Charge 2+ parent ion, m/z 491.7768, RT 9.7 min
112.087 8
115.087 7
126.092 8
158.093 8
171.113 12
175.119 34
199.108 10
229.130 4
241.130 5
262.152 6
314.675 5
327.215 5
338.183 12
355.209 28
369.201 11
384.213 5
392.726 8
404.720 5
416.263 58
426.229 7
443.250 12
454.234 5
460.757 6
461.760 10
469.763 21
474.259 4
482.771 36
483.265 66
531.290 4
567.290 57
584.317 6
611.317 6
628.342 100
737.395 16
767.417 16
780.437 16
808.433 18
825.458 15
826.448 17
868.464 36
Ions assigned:
112.087 immonium R-NH3
126.092 immonium K(ac)-NH3
158.093 y1-NH3
171.113 a2
175.119 y1
199.108 b2
229.130 y2-NH3
314.675 y5++
327.215 a3
338.183 b3-NH3
355.209 b3
369.201 b6++
384.213 y6-NH3++
392.726 y6++
404.720 b7++
416.263 y3
443.250 y7++
454.234 internal-PDK(+42.01)A
482.771 prec-H2O++
483.265 prec-NH3++
531.290 y4
567.290 b5
611.317 y5-NH3
628.342 y5
737.395 b6
767.417 y6-NH3
780.437 a7
808.433 b7
868.464 y7-NH3
Ranking:
* PTRPDK(+42.01)AR - 0.99
PTMs: acetylation on K6 | Calculated mass: 981.5356 Da | Mass error: +3.5 ppm | Cleavages seen: 7 of 7 | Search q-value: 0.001 | Residues whose order the peaks leave open: none

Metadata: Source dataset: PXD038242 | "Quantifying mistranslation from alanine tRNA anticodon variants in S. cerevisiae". This one is from Saccharomyces cerevisiae. Sample details: material: cells; medium: medium lacking leucine and uracil. Digestion of the proteins employed trypsin. The peptide ions were fragmented by HCD; the mass spectrometer was Orbitrap Eclipse.